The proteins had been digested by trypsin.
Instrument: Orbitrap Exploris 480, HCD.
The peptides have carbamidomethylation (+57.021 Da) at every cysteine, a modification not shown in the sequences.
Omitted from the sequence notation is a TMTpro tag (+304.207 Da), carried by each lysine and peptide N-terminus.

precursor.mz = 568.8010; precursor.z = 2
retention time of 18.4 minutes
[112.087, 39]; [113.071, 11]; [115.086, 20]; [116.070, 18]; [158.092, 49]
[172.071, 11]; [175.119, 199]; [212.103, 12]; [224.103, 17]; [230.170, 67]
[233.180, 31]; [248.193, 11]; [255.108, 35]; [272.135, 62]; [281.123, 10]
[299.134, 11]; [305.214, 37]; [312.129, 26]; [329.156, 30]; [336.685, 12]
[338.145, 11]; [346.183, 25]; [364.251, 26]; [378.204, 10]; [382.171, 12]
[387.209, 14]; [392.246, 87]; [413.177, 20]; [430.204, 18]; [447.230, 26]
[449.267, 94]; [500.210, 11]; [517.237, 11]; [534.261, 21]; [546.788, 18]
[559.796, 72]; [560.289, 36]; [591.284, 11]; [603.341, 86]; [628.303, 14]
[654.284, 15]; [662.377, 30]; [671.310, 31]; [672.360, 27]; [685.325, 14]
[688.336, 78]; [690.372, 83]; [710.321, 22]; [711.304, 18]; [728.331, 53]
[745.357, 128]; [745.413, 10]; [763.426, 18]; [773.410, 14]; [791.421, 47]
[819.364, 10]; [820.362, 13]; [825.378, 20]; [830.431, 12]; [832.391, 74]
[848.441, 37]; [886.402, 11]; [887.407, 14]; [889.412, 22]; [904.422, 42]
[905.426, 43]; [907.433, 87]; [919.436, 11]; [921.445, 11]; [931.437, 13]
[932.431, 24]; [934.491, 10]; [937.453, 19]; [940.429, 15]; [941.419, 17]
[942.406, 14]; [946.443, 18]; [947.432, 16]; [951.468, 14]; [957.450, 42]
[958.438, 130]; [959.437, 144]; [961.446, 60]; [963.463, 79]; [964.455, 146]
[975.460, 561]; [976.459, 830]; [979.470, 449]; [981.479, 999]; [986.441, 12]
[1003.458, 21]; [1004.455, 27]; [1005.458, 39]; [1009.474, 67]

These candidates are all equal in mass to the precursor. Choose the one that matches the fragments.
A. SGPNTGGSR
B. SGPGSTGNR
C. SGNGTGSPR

Which one? B, SGPGSTGNR.

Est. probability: 0.99
Matched peaks:
ion	m/z
y1	175.12
y8	745.36
b2	449.27
b1	392.25
b4	603.34
b5	690.37
y7	688.34
precursor-H2O(2+)	559.80
y2-NH3	272.14
y8-NH3	728.33
y1-NH3	158.09
b6	791.42
imm R-NH3	112.09
cleaved tag	305.21
b7	848.44
precursor-NH3(2+)	560.29
y7-NH3	671.31
y3-NH3	329.16
a5	662.38
b5-H2O	672.36
a1	364.25
y4	447.23
y3	346.18
y5	534.26
y4-NH3	430.20
a6	763.43
b6-H2O	773.41
b7-H2O	830.43
int. GPG	212.10
y6	591.28
y5-NH3	517.24
int. GPGS	299.13